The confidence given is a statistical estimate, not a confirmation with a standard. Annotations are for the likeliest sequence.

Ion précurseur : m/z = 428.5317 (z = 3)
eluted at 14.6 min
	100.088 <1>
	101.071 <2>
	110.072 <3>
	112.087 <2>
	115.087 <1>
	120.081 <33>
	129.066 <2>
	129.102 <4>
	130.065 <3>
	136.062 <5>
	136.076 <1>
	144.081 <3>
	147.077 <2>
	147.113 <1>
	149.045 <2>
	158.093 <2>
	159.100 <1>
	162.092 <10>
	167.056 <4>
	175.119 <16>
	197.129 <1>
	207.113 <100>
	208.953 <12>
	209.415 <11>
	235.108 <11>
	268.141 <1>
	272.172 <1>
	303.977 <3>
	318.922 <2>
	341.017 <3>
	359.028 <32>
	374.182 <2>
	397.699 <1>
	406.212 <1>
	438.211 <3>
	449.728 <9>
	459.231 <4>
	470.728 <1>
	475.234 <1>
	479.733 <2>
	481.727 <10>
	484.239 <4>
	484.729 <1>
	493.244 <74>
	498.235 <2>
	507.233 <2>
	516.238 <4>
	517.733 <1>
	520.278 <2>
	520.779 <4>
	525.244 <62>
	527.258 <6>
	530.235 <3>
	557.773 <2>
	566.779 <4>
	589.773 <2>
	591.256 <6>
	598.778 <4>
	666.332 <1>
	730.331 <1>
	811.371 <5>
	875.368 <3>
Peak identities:
y1 +R: 175.119
y5: 591.256
y6++ +R: 374.182
y7++ +Q: 438.211
y8++ +S: 481.727
y9++ +S: 525.244
y10++ +F: 598.778
b2 +SF: 235.108
y1-NH3: 158.093
y5-CH4SO: 527.258
y6-NH3: 730.331
y7-CH4SO++: 406.212
y8-CH4SO++: 449.728
y9-CH4SO++: 493.244
y9-H2O++: 516.238
y10-CH4SO++: 566.779
y10-H2O++: 589.773
a2: 207.113
int SSQR: 459.231
imm. Q: 101.071
imm. R-NH3: 112.087
imm. F: 120.081
Interpretation: SFSSQRPGM[Oxidation]DR (99%)
Formula: C51H82N18O19S
Calculated mass: 1282.5724 Da
Backbone bonds with an ion: 7 of 10
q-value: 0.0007
Precursor neutral mass: 1282.573 Da

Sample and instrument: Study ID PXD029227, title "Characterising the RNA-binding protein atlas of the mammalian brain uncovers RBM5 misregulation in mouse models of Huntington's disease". Species: Mus musculus. Recorded for this sample: material: brain hemisphere dissociated cells; genotype: wild type (R6/2 littermate); treatment: UV cross-linked (254 nm); extract: oligo(dT) pull-down of RNA-bound peptides; method: Q Exactive HF, C18 nanoLC, DDA. Digestion protease: trypsin. Spectra were acquired by HCD fragmentation.